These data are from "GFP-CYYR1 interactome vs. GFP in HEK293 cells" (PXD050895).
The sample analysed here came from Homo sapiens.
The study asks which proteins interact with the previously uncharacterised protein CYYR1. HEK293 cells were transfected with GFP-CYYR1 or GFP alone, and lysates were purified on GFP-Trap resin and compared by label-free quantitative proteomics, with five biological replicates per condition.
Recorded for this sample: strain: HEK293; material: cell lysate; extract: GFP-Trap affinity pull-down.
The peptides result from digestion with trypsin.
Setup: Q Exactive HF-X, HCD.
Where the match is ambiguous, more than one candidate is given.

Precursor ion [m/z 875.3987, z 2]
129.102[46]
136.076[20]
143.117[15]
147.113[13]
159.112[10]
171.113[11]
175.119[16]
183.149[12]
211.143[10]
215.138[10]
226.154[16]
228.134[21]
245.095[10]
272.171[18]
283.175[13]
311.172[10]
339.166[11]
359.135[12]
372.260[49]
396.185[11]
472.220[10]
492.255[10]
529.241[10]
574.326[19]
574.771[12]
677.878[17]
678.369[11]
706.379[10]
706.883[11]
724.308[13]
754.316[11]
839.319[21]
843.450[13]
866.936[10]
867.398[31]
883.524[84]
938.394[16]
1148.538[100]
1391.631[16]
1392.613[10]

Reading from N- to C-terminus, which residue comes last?
R = arginine.

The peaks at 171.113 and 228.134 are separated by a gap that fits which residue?
The distance between the peaks is 57.021, which fits the residue mass of glycine (G), 57.021.

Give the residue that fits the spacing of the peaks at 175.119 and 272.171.
A difference of 97.052 is observed; it matches proline (P), residue mass 97.053.

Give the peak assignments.
y1: 175.119
y2: 272.171
y4: 492.255
y6: 724.308
y8: 938.394
y10: 1148.538
y10++: 574.771
y12: 1391.631
b2: 171.113
b3: 228.134
a2: 143.117
imm. Y: 136.076

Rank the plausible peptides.
GIGMNEPLVDCEGYPR [0.99]